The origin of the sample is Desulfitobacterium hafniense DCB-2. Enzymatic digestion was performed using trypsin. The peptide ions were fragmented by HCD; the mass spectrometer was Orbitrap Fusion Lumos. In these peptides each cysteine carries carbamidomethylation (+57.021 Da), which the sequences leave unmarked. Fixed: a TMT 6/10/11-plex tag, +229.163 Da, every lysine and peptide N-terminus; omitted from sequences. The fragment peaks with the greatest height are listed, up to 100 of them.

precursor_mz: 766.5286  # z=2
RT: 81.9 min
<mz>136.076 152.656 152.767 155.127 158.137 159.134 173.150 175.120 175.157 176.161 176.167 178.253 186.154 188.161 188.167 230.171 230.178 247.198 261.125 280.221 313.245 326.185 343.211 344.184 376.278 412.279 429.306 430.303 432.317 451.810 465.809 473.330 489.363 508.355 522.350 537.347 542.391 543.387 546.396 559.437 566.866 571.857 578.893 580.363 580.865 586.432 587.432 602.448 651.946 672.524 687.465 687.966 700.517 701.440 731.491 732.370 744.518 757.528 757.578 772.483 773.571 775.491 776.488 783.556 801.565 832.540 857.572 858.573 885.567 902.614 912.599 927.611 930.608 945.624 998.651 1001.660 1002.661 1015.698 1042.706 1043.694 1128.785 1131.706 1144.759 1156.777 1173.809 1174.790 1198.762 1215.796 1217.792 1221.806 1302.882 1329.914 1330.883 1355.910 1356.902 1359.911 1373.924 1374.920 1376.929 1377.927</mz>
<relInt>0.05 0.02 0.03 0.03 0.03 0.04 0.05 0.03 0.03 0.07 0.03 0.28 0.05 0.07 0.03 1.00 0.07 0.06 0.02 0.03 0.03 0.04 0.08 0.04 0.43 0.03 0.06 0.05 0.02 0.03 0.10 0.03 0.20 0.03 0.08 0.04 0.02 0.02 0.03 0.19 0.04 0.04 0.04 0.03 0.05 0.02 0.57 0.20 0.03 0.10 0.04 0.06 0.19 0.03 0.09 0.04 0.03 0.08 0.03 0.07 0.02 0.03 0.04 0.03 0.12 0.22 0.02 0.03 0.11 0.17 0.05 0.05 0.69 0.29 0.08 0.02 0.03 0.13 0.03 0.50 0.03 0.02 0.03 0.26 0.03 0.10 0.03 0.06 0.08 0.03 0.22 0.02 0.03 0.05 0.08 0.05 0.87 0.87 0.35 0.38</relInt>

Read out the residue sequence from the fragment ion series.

From precursor m/z 766.5286 and charge 2+, the neutral mass comes to 1531.043 Da.

The y series goes from the C-terminus, and its starting value is water plus a proton (19.018):
y1 376.278: +357.260 = K(+229.16)
y2 489.363: +113.085 = L/I
y3 602.448: +113.085 = L/I
y4 731.491: +129.043 = E
y5 832.540: +101.049 = T
y6 945.624: +113.084 = L/I
The whole peptide (MH+) lies 586.43 above the last y ion, matching K(+229.16) with the terminal +229.16

From the N-terminus, the b series, with one proton (1.007) as its origin:
b1 587.432: +586.425 = K(+229.16) with the terminal +229.16
b2 700.517: +113.085 = L/I
b3 801.565: +101.048 = T
b4 930.608: +129.043 = E
b5 1043.694: +113.086 = L/I
b6 1156.777: +113.083 = L/I
Subtract the last b ion from the whole peptide (MH+, less water): 357.26 = K(+229.16)

The matched sequence, KITEIIK, has a theoretical mass of 1531.032 Da. The ladders do not distinguish L from I.

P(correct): 0.98
Fragment assignments:
* 230.171 = cleaved tag
* 930.608 = b4
* 587.432 = b1
* 1043.694 = b5
* 376.278 = y1
* 945.624 = y6
* 1156.777 = b6
* 832.540 = y5
* 489.363 = y2
* 602.448 = y3
* 700.517 = b2
* 559.437 = a1
* 902.614 = a4
* 1015.698 = a5
* 801.565 = b3
* 672.524 = a2
* 465.809 = b4^2
* 731.491 = y4
* 522.350 = b5^2
* 757.528 = precursor-H2O^2
* 912.599 = b4-H2O
* 927.611 = y6-H2O
* 578.893 = b6^2
* 344.184 = internal ITE
* 783.556 = b3-H2O
* 1128.785 = a6
* 773.571 = a3